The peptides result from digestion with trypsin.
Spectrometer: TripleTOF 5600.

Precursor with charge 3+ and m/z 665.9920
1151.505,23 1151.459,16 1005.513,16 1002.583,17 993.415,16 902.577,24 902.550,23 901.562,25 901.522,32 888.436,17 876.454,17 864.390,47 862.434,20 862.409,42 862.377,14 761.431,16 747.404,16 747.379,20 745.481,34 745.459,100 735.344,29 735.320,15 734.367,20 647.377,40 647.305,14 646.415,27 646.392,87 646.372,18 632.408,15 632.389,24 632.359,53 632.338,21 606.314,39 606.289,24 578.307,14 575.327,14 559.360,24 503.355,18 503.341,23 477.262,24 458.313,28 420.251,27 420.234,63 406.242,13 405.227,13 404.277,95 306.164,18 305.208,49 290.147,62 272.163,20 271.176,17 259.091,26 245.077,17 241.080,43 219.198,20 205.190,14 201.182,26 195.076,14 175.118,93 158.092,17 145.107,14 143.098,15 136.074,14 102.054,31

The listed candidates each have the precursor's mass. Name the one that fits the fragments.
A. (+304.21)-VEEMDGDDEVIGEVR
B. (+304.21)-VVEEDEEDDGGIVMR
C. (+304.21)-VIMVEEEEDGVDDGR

(+304.21)-VVEEDEEDDGGIVMR (B). The b and y ion matches total 2 for A, 13 for B and 2 for C.

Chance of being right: 0.99
Ion assignments: 102.054 [imm. E], 158.092 [y1-NH3], 175.118 [y1], 306.164 [y2], 404.277 [b1], 405.227 [y3], 503.355 [b2], 575.327 [y5], 632.359 [y6], 632.389 [b3], 747.379 [y7], 761.431 [b4], 862.409 [y8], 876.454 [b5], 1005.513 [b6]